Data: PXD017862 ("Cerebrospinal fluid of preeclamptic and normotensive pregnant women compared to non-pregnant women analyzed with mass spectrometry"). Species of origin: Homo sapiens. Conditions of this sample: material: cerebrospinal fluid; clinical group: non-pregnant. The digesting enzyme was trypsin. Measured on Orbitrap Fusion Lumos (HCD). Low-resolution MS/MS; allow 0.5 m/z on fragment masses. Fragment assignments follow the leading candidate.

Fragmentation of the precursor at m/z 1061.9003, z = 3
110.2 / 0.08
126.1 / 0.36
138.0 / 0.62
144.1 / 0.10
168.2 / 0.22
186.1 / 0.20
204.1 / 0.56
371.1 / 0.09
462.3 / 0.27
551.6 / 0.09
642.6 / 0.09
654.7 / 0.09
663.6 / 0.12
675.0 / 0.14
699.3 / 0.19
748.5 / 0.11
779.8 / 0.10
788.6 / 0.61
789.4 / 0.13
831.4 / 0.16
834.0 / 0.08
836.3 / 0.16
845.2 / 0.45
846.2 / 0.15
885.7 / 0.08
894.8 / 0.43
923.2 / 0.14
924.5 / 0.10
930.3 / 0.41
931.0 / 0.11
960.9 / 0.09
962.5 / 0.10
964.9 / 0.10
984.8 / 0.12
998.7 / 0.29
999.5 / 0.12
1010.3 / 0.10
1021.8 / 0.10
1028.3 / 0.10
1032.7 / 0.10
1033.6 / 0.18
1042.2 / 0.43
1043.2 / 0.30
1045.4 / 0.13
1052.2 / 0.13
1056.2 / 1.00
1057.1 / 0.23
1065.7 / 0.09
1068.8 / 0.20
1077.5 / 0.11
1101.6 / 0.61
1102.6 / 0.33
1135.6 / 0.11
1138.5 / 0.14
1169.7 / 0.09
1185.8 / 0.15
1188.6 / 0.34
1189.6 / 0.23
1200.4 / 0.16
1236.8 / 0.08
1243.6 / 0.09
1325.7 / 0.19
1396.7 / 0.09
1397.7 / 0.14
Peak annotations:
110.2: H immonium
462.3: y4
551.6: y9^2+
663.6: y11^2+
675.0: b12^2+
748.5: y13^2+
788.6: b14^2+
845.2: b15^2+
885.7: b16-H2O^2+
894.8: b16^2+
923.2: y24^3+
930.3: b17^2+
960.9: y25^3+
998.7: b18^2+
1042.2: b19^2+
1056.2: precursor-H2O^3+
1065.7: b9
1101.6: y9
1102.6: y9 isotope
1138.5: y20^2+
1185.8: y21-H2O^2+
1188.6: y10
1189.6: y10 isotope
1325.7: y11
1396.7: y12
Suggested sequence: SC[Carbamidomethyl]GLHQLLRGPEVQLVAHSPWLKDSLSR (90%)
Elemental formula: C140H227N43O40S
Monoisotopic mass: 3182.6771 Da
Error: +0.6 ppm
Share of listed intensity explained: 52%
Bonds covered: 12 of 27
Measured neutral mass: 3182.679 Da